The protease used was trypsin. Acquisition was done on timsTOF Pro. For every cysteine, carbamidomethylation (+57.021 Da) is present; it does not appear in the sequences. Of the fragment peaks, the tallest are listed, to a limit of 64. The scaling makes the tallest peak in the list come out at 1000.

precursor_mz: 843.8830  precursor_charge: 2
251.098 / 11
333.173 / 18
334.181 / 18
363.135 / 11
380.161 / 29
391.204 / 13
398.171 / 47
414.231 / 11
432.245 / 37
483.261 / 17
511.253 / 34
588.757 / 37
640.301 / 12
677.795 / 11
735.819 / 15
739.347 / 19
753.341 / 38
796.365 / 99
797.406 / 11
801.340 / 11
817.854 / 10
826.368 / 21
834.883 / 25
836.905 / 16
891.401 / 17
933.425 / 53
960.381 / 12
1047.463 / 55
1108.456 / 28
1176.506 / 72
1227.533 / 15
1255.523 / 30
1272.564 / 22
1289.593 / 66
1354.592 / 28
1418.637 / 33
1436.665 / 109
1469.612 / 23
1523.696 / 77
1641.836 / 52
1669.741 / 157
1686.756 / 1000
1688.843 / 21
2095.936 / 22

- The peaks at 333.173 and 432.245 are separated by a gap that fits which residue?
  Spacing 99.072 -> valine (V), residue mass 99.068.

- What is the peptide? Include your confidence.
  YSFIENHGCFVDAK [0.99]

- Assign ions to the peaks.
  b2 (251.098), y3 (333.173), b3-H2O (380.161), b3 (398.171), y4-H2O (414.231), y4 (432.245), a4 (483.261), b4 (511.253), y10 2+ (588.757), b5 (640.301), b11 2+ (677.795), y6 (739.347), y13-H2O 2+ (753.341), y7 (796.365), prec-H2O 2+ (834.883), b7 (891.401), y8 (933.425), y9 (1047.463), b9 (1108.456), y10 (1176.506), b10 (1255.523), y11-NH3 (1272.564), y11 (1289.593), b11 (1354.592), y12-H2O (1418.637), y12 (1436.665), b12 (1469.612), y13 (1523.696), prec (1686.756)

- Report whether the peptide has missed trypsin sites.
  There are none.

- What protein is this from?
  Zona pellucida sperm-binding protein 3 (LOC113079059, A0A6P6NEP2, Carassius auratus), residues 308 to 321; the same sequence is also encoded elsewhere (other genes: 5).